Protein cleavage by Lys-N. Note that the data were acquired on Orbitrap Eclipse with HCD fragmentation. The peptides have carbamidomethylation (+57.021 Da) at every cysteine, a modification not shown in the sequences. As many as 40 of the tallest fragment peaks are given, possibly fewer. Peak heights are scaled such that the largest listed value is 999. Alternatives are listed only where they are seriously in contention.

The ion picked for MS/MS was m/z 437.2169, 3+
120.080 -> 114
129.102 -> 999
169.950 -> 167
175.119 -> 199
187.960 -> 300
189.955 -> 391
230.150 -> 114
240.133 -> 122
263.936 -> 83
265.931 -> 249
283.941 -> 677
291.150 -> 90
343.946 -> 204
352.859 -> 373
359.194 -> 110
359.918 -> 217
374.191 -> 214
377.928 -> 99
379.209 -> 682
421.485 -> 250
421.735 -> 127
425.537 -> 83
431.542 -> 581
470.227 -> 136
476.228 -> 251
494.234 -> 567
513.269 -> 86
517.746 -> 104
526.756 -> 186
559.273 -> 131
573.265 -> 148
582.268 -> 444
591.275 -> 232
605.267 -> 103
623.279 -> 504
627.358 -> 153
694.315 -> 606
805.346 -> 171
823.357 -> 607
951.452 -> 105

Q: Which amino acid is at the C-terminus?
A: It is arginine (R).

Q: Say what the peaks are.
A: {"y1": 175.119, "y3": 379.209, "y4": 494.234, "y5": 623.279, "y6": 694.315, "y7": 823.357, "y8": 951.452, "y8^2": 476.228, "y9^2": 526.756, "y10^2": 591.275, "b3": 359.194, "y5-18": 605.267, "y7-18": 805.346, "y9-18^2": 517.746, "y10-18^2": 582.268, "b2-18": 240.133, "a2": 230.150, "precursor-17^3": 431.542, "imm(F)": 120.080}

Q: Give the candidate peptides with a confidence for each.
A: KETKEAEDGFR (prob. 0.99)

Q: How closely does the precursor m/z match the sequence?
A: Error in ppm: -1.6 (calculated m/z 437.2176).